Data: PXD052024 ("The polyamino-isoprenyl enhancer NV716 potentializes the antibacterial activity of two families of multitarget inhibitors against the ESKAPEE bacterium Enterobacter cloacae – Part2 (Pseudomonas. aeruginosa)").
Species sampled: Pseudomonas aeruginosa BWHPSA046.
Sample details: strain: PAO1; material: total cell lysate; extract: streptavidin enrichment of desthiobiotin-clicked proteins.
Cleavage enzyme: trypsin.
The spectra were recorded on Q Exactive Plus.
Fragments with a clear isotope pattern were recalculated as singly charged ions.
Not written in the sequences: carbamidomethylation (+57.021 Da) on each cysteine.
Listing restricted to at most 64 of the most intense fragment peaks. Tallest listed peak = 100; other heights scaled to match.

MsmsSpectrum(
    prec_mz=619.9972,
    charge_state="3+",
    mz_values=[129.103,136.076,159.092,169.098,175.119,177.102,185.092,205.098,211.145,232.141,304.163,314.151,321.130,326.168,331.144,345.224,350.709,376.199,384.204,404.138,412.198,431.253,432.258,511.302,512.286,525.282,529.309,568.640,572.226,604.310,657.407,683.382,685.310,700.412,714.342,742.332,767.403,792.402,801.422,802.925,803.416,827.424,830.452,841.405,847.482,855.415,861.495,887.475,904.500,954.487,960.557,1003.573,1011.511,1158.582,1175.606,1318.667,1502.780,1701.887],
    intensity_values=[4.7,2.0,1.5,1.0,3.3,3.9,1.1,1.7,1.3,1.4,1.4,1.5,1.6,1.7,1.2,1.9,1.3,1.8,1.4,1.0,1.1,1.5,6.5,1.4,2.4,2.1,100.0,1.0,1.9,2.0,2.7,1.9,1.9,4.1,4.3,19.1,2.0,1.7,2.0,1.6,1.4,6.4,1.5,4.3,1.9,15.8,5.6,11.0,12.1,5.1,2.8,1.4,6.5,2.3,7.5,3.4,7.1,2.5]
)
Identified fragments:
175.119 → y_1
232.141 → y_2
345.224 → y_3
432.258 → y_4
529.309 → y_5
700.412 → y_6
350.709 → y_6(2+)
847.482 → y_7
904.500 → y_8
1003.573 → y_9
211.145 → b_2
525.282 → b_5
685.310 → b_6
742.332 → b_7
855.415 → b_8
954.487 → b_9
1011.511 → b_10
1158.582 → b_11
511.302 → y_5-H2O
512.286 → y_5-NH3
683.382 → y_6-NH3
830.452 → y_7-NH3
887.475 → y_8-NH3
1502.780 → y_13-NH3
714.342 → a_7
827.424 → a_8
169.098 → internal PA
177.102 → internal GF-CO
185.092 → internal PS
205.098 → internal GF
304.163 → internal VGF
331.144 → internal CGL
376.199 → internal GFK(carb)
404.138 → internal GWC
412.198 → internal PAGW
572.226 → internal PAGWC
159.092 → imm W
Ranked matches: {"LPAGWCGLVGFK(carb)PSLGR": 0.90}
Formula: C85H132N24O21S; Calculated monoisotopic mass: 1856.9720 Da; Precursor mass error: -1.2 ppm; Bonds covered: 13 of 16; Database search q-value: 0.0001; Precursor neutral mass: 1856.970 Da; Residues whose order the peaks leave open: L1-P2, A3-W5